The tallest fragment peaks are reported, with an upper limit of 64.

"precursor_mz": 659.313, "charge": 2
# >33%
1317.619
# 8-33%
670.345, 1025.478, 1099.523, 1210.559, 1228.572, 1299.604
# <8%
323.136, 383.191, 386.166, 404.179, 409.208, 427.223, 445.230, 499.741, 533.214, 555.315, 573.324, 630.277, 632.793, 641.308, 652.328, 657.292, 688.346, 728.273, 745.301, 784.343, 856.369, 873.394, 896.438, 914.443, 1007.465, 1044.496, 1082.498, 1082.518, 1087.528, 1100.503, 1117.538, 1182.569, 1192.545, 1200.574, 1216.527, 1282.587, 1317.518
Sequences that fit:
  ETK(hib)KDPEEGQA	90%
PTMs: hydroxyisobutyrylation on K3 | Formula: C54H88N14O24 | Calculated monoisotopic mass: 1316.6096 Da | Explained intensity: 74% | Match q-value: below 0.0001 | Residues the ladder does not order: E1-T2, E8-G9
Fragment ions:
* 386.166 = y4-H2O
* 404.179 = y4
* 427.223 = b3-H2O
* 445.230 = b3
* 533.214 = y5
* 555.315 = b4-H2O
* 573.324 = b4
* 630.277 = y6
* 670.345 = b5-H2O
* 688.346 = b5
* 728.273 = y7-NH3
* 745.301 = y7
* 856.369 = y8-NH3
* 873.394 = y8
* 896.438 = b7-H2O
* 914.443 = b7
* 1025.478 = b8-H2O
* 1082.498 = b9-H2O
* 1087.528 = y9
* 1100.503 = b9
* 1200.574 = a10
* 1210.559 = b10-H2O
* 1228.572 = b10
* 1317.619 = prec

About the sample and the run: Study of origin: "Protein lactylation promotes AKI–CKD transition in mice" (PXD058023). In terms of species, the sample is from Mus musculus. Sample conditions: material: kidney. Proteolysis was carried out with trypsin. Instrument | timsTOF Pro. Charge deconvolution was applied to those fragments whose charge was readable.